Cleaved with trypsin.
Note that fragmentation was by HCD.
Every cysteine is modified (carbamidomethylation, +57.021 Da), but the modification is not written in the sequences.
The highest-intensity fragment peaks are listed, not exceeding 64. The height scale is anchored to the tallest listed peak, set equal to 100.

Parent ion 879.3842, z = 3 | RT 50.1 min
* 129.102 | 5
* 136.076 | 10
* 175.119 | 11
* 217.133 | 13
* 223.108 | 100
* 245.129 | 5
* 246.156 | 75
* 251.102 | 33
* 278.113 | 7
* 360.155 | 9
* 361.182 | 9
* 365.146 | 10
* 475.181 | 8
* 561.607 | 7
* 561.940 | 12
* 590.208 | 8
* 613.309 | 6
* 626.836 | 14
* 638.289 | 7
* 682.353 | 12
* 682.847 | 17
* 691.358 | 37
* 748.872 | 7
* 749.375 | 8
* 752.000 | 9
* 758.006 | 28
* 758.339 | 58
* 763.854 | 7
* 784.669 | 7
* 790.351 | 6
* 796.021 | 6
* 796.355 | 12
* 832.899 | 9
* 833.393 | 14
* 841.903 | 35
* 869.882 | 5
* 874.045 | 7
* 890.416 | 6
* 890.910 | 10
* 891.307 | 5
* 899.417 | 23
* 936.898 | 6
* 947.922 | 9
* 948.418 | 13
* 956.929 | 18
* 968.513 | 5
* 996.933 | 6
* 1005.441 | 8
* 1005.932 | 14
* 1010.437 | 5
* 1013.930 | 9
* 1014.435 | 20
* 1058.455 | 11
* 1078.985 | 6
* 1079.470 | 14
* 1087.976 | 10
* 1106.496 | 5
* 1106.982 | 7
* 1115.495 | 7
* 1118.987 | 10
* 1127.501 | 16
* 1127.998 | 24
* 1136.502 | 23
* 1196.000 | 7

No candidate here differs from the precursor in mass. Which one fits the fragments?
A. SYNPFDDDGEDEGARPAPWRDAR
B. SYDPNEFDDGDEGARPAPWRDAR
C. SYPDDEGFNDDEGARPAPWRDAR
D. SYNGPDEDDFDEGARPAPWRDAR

A, peptide SYNPFDDDGEDEGARPAPWRDAR.

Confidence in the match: firm, 99%
Peak identities:
136.076 → Imm-Y
175.119 → y1
217.133 → int PF-28
223.108 → a2
245.129 → int PF
246.156 → y2
251.102 → b2
278.113 → int YN
360.155 → int PFD
361.182 → y3
365.146 → b3
475.181 → int PFDD
590.208 → int PFDDD
626.836 → y11^2+
682.353 → y12-18^2+
682.847 → y12-17^2+
691.358 → y12^2+
748.872 → y13^2+
749.375 → y13^2+ M+1
758.006 → y20^3+
758.339 → y20^3+ M+1
796.021 → y21^3+
796.355 → y21^3+ M+1
832.899 → y15-18^2+
833.393 → y15-17^2+
841.903 → y15^2+
890.416 → y16-18^2+
890.910 → y16-17^2+
899.417 → y16^2+
947.922 → y17-18^2+
948.418 → y17-17^2+
956.929 → y17^2+
968.513 → y8
1005.441 → y18-18^2+
1005.932 → y18-17^2+
1014.435 → y18^2+
1079.470 → y19-17^2+
1087.976 → y19^2+
1127.501 → y20-18^2+
1127.998 → y20-17^2+
1136.502 → y20^2+
1196.000 → b21^2+